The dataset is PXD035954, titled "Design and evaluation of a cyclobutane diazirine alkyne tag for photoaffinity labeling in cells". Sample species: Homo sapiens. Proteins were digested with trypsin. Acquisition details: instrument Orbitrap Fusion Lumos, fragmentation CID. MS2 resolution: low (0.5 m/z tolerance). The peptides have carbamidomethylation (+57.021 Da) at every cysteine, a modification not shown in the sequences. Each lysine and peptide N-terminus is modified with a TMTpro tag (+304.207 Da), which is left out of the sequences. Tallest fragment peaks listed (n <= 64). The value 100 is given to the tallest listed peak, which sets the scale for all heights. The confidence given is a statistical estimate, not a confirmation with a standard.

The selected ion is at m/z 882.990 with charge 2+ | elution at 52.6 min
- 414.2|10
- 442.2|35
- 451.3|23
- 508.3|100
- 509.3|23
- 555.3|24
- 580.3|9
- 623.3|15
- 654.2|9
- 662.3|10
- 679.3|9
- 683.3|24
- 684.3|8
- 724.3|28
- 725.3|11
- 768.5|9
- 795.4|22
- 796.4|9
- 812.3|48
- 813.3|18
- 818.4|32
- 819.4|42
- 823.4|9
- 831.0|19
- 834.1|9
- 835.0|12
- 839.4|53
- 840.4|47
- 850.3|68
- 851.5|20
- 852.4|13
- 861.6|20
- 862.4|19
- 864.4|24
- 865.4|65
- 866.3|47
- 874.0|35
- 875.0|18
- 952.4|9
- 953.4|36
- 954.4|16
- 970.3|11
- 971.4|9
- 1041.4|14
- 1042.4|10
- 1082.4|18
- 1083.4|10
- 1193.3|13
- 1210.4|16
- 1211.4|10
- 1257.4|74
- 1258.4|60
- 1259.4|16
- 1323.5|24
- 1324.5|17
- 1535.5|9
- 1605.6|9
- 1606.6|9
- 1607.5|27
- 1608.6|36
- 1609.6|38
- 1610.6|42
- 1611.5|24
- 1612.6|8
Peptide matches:
- HLQEASATDGK (0.99)
Elemental formula: C63[13C]14H127N17[15N]4O25
Theoretical neutral mass: 1763.9663 Da
Share of listed intensity explained: 54%
Source protein: Protein GPR107 (GPR107, Q5VW38)
Protein's organism: Homo sapiens
Order taken from the database: A5-S6
Peaks accounted for: a1 (414.2); b1 (442.2); y1 (451.3); y2 (508.3); y2+i (509.3); b2 (555.3); y3 (623.3); y10²⁺ (662.3); b3 (683.3); b3+i (684.3); y4 (724.3); y4+i (725.3); y5 or b4-NH3 (795.4); b4 (812.3); b4+i (813.3); y6-H2O (864.4); b5-H2O or y6-NH3 (865.4); precursor-H2O²⁺ (874.0); b6-H2O (952.4); y7 (953.4); y7+i (954.4); b6 (970.3); b7 (1041.4); b7+i (1042.4); y8 (1082.4); y8+i (1083.4); y9 (1210.4); y9+i (1211.4); b9 (1257.4); b9+i (1258.4); y10 (1323.5); y10+i (1324.5)